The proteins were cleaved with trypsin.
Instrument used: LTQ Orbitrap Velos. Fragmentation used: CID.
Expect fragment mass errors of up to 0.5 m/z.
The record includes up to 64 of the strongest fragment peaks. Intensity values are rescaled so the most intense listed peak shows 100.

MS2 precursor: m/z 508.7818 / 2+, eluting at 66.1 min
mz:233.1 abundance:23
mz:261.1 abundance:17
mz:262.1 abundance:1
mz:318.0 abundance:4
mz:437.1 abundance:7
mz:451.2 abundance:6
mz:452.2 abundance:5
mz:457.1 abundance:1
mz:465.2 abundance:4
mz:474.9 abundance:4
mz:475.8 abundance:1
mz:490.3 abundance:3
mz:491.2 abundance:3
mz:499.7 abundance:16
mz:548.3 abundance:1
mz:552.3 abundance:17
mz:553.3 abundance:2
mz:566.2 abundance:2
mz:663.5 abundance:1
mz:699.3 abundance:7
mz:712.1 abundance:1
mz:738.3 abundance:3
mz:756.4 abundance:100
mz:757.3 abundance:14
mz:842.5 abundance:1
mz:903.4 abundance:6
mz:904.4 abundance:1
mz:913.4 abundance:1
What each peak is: 451.2 y3; 552.3 y4; 699.3 y5; 756.4 y6; 903.4 y7; 261.1 b2; 318.0 b3; 465.2 b4; 566.2 b5; 842.5 b7; 738.3 y6-H2O; 233.1 a2; 499.7 prec-H2O++; 553.3 y4 isotope; 757.3 y6 isotope; 904.4 y7 isotope
Matches:
1. LFGFTYLR	99%
Chemical formula: C51H73N11O11; Error: -0.1 ppm; Intensity explained: 88%; Cleavages seen: 6 of 7; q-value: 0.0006; Stretches of unproven order: Y6-L7